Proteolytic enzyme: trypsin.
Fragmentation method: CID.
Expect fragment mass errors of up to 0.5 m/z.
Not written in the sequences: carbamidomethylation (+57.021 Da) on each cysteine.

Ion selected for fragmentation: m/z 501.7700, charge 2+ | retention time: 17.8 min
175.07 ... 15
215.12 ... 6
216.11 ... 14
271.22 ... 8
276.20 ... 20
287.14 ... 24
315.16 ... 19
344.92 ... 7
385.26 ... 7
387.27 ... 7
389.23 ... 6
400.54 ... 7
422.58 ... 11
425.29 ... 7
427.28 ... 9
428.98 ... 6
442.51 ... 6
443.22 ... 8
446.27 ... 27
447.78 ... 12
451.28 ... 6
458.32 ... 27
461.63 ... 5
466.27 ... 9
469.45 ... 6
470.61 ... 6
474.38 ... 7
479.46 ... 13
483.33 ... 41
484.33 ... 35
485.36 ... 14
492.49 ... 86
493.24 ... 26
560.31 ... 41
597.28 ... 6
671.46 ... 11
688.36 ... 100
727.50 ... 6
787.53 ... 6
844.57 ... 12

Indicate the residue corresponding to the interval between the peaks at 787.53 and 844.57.
Gap of 57.04 observed, consistent with residue mass 57.02 for glycine (G).

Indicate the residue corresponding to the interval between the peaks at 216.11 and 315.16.
The peaks are 99.05 apart, matching valine (V) with residue mass 99.07.

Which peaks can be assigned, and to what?
y1 +R 175.07, y2 +T 276.20, y3 +I 389.23, y4 +G 446.27, y5 +N 560.31, y6 +Q 688.36, y6(2+) 344.92, y7 +V 787.53, y8 +G 844.57, y9(2+) +G 451.28, b3 +TGG 216.11, b4 +V 315.16, b5 +Q 443.22, b8 +NGI 727.50, y7-H2O(2+) 385.26, b5-H2O 425.29, b7-NH3 597.28, a4 287.14, precursor-H2O(2+) 492.49

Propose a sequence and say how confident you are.
1) TGGVQNGITR (very high, 99%)

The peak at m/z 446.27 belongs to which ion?
m/z 446.27 represents y4, namely the last 4 residues (GITR), charge 1+.